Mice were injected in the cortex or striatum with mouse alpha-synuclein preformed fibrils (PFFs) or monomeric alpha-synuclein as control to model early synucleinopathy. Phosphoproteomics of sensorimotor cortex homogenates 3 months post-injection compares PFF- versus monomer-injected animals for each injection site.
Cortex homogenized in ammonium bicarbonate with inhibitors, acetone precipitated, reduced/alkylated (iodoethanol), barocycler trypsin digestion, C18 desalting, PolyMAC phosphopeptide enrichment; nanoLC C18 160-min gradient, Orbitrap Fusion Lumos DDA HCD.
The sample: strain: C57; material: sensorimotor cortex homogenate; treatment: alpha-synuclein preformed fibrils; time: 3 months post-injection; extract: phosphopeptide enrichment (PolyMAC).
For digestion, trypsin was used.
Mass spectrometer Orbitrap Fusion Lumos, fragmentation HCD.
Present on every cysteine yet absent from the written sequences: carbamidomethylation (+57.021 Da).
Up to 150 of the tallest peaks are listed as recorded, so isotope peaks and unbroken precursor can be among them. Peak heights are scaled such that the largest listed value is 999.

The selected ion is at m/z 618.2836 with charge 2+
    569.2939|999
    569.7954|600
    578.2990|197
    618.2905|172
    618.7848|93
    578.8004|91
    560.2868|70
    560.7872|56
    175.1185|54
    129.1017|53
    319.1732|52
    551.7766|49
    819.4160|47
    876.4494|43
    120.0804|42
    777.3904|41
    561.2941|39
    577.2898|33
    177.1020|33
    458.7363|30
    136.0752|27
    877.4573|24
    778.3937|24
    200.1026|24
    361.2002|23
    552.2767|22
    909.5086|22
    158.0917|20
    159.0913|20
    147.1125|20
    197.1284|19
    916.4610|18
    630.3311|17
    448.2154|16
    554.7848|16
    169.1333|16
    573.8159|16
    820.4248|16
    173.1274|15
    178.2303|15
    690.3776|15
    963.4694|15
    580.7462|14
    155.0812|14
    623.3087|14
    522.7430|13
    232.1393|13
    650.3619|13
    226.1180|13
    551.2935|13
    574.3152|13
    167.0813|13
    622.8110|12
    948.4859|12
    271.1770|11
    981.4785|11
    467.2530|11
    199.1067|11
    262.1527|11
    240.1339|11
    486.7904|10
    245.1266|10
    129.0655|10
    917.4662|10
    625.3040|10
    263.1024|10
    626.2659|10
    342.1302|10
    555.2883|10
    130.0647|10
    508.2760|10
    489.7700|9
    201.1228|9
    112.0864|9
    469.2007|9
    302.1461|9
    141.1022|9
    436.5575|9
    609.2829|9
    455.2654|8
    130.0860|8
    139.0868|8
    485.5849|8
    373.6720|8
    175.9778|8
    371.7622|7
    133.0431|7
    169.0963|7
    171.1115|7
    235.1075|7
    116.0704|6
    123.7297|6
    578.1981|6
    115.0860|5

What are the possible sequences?
GFRFS[+79.9663]LEGSR
How sure: high

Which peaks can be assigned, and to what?
175.1185  y1+
262.1527  y2+
319.1732  y3+
448.2154  y4+
361.2002  b3+
508.2760  b4+
158.0917  y1-NH3+
245.1266  y2-NH3+
302.1461  y3-NH3+
630.3311  y6-H3PO4+
777.3904  y7-H3PO4+
467.2530  y8-H3PO4++
577.2898  b5-H3PO4+
690.3776  b6-H3PO4+
819.4160  b7-H3PO4+
876.4494  b8-H3PO4+
963.4694  b9-H3PO4+
177.1020  a2+
569.2939  prec-H3PO4++
609.2829  prec-H2O++
112.0864  imm R-NH3
120.0804  imm F
569.7954  prec-H3PO4++ isotope
778.3937  y7-H3PO4+ isotope
820.4248  b7-H3PO4+ isotope
877.4573  b8-H3PO4+ isotope

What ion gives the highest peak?
m/z 569.2939 is assigned as prec-H3PO4++, that is, the whole peptide after loss of phosphoric acid.

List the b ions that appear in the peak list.
b3 and b4.

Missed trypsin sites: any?
Yes, 1: after R3.

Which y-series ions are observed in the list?
y1, y2, y3 and y4.